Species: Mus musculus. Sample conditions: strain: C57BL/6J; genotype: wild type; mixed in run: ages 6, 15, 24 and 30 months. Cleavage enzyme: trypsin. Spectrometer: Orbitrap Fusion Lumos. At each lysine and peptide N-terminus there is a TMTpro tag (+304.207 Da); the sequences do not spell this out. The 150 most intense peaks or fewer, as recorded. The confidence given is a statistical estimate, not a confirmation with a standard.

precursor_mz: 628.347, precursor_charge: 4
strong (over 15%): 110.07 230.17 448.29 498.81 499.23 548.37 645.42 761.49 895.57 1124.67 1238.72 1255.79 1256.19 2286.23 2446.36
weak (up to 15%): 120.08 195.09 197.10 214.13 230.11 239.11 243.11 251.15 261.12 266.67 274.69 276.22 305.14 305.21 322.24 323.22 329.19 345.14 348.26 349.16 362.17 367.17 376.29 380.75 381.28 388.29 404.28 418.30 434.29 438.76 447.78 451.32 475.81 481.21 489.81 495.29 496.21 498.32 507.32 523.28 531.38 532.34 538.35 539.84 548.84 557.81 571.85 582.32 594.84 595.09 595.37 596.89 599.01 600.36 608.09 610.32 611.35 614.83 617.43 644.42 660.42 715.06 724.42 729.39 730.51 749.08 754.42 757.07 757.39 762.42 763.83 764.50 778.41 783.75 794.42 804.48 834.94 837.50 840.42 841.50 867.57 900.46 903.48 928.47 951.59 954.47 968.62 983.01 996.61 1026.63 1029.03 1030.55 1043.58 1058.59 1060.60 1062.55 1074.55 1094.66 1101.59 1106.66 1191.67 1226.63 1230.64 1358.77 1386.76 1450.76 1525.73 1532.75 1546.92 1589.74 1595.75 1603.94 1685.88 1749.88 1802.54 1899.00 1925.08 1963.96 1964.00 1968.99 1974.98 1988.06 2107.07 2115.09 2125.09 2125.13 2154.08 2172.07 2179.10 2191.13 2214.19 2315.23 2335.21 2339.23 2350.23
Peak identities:
451.32	y1 +K
548.37	y2 +P
274.69	y2++
761.49	y4 +GR
438.76	y5++ +D
1060.60	y7 +PS
523.28	b1 +W(+31.99)
610.32	b2 +S
757.39	b3 +F
1450.76	b6 +M(+15.99)NK
1749.88	b9 +PSD
434.29	y1-NH3
1043.58	y7-NH3
840.42	b4-CH4SO
954.47	b5-CH4SO
1386.76	b6-CH4SO
1685.88	b9-CH4SO
1899.00	b11-CH4SO
495.29	a1
582.32	a2
729.39	a3
120.08	Imm-F
305.21	tag ion
Peptide: W(+31.99)SFM(+15.99)NKPSDGRPK
Conf.: 90%
Formula: C93[13C]21H179N23[15N]6O31S
Intensity explained: 21%
Bond coverage: 8 of 12
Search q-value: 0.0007
Source protein: NADH dehydrogenase [ubiquinone] flavoprotein 1, mitochondrial (Ndufv1, Q91YT0)
Species: Mus musculus
Order not fixed by the main ion series: M4-K6, P7-S8, G10-R11